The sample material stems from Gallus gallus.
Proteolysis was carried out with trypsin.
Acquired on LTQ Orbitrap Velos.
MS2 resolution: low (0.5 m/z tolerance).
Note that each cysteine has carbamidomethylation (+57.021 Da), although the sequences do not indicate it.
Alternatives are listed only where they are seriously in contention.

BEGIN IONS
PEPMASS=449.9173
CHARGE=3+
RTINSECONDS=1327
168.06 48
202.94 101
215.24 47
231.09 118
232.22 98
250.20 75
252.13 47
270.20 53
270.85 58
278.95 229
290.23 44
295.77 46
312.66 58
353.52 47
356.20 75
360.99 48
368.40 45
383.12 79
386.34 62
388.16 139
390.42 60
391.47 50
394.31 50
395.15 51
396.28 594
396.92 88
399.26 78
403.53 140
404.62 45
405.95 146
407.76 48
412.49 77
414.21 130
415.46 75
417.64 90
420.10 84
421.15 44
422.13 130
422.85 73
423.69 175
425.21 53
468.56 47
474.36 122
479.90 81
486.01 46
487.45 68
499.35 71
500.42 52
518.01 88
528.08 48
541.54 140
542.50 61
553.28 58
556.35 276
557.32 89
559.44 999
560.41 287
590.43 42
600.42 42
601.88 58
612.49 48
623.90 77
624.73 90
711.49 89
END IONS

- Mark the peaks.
  231.09 -> b(2), 388.16 -> y(3), 396.92 -> y(7)-H2O++, 405.95 -> y(7)++, 474.36 -> y(8)++, 487.45 -> y(4), 559.44 -> y(10)++, 623.90 -> y(11)++, 711.49 -> y(6)

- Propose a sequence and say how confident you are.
  TEGLHVSHVLQK - 0.99

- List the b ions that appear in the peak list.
  b2.

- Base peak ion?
  Peak m/z 559.44 -> y(10)++: the last 10 residues (GLHVSHVLQK), charge 2+.

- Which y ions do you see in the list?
  y3, y4, y6, y7, y8, y10 and y11.

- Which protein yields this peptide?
  Serpin family E member 2 (SERPINE2, A0A8V1ACC3), residues 391 to 402.